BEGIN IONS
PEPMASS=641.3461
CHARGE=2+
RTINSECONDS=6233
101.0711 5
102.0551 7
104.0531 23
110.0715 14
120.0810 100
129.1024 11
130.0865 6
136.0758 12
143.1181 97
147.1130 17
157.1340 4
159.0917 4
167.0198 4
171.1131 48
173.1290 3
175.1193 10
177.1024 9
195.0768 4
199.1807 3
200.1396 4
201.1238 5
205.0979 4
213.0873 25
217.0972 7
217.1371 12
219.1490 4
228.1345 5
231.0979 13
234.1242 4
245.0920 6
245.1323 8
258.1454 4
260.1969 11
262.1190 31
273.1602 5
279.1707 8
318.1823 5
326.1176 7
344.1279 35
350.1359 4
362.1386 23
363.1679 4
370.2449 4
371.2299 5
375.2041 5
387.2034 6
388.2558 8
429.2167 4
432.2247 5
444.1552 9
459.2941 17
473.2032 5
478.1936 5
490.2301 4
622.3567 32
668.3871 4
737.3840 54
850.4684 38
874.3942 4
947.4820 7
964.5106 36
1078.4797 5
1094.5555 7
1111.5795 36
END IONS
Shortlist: no confident match

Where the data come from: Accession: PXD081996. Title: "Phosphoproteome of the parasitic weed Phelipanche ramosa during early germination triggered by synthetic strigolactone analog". Recorded for this sample: organism: Phelipanche ramosa; material: seeds. The proteins underwent trypsin digestion. Instrument: Orbitrap Exploris 240; fragmentation: HCD.